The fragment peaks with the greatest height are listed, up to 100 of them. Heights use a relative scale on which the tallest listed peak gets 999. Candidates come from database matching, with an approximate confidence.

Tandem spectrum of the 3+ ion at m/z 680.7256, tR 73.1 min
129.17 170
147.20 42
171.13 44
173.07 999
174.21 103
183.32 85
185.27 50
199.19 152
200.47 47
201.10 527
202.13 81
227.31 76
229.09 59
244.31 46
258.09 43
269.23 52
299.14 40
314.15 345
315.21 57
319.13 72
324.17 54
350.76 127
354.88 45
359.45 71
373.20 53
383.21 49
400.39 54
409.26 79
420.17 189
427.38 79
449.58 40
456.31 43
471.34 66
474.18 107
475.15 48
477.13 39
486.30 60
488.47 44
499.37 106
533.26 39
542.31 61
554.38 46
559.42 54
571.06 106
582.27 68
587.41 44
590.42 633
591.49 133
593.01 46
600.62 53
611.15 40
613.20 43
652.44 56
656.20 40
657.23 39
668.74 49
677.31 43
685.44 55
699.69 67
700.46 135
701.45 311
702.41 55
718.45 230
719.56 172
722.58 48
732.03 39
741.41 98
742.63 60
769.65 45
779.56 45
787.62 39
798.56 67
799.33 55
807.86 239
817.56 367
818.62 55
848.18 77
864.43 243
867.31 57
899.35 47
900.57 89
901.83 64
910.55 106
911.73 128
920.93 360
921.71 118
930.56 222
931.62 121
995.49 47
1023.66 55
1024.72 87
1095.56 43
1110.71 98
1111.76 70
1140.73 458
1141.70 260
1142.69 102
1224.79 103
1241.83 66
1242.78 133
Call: SILIDEKTPILVQGITGDK
Estimated confidence: secure, 99%
Lower-ranked matches: none close
Mods: none
Chemical formula: C91H158N22O30
Share of listed intensity explained: 63%
Species: Methylorubrum extorquens
Neutral mass: 2039.155 Da
Stretches of unproven order: S1-I2, G17-D18
Fragment annotation:
173.07 a2+
590.42 y6+
201.10 b2+
1140.73 y11+
817.56 y8+
920.93 y17++
314.15 b3+
701.45 y7-NH3+
1141.70 y11+ M+1
864.43 y16++
807.86 y15++
718.45 y7+
930.56 y9+
420.17 y4+
129.17 y1-H2O+
700.46 y7-H2O+
591.49 y6+ M+1
911.73 y17-H2O++
931.62 y9+ M+1
571.06 y11++
499.37 b9++
1224.79 y12-NH3+
1110.71 b10+
900.57 b8+
427.38 b4+
319.13 y3+
1111.76 b10+ M+1
1241.83 y12+
542.31 b5+
702.41 y7-NH3+ M+1
818.62 y8+ M+1
685.44 y13++
147.20 y1+
533.26 y5+

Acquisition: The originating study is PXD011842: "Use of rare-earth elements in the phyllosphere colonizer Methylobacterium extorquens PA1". The sample was obtained from Methylorubrum extorquens PA1. Conditions of this sample: strain: PA1; material: bacterial cells. The protease here was trypsin. Instrument: Orbitrap Fusion (fragmentation by HCD). Fragment masses are of low resolution, good to about 0.5 m/z.